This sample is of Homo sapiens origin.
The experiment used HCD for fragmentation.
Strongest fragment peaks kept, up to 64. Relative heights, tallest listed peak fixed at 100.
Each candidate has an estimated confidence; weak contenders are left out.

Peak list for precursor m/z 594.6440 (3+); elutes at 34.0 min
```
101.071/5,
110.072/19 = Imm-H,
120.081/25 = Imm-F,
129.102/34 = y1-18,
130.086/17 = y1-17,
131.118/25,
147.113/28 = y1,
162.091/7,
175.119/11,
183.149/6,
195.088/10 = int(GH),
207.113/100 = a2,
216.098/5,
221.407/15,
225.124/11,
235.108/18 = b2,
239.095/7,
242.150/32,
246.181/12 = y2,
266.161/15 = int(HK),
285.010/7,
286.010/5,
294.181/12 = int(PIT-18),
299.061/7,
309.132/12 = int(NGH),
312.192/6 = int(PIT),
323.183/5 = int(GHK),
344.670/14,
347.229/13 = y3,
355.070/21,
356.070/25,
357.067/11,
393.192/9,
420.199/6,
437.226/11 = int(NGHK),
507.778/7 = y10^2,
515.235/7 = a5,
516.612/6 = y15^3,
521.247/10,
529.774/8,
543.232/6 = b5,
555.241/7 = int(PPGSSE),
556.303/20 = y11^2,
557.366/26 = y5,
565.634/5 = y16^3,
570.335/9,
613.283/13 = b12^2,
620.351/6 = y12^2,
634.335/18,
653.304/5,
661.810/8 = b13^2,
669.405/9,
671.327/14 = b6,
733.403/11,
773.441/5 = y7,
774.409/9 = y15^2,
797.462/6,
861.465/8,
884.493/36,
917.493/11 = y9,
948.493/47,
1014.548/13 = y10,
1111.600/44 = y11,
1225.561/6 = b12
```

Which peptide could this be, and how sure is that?
SFNGHKPPGSSEPITVK - firm